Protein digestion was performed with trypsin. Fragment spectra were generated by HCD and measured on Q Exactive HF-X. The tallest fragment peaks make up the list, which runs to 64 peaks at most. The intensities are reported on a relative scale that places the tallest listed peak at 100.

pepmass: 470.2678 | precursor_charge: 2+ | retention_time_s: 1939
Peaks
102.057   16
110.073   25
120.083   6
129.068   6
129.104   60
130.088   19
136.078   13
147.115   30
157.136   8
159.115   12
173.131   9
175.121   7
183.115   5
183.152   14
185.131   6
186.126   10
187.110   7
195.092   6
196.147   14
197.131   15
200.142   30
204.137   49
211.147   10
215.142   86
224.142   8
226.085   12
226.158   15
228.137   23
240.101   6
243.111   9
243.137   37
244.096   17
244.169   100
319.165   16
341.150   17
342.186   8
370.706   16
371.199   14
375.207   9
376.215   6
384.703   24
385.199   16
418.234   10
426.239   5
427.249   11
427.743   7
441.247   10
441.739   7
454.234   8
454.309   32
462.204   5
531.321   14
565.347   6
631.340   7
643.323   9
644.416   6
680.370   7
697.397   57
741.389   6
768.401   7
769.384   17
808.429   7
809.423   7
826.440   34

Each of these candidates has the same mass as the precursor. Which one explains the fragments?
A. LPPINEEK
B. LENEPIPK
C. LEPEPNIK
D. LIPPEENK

LENEPIPK, listed as B.

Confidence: high
Fragment annotation:
147.115  y1+
244.169  y2+
454.309  y4+
697.397  y6+
826.440  y7+
243.137  b2+
129.104  y1-H2O+
130.088  y1-NH3+
226.158  y2-H2O+
565.347  y5-H2O+
680.370  y6-NH3+
808.429  y7-H2O+
215.142  a2+
341.150  internal-NEP
454.234  internal-NEPI
102.057  imm(E)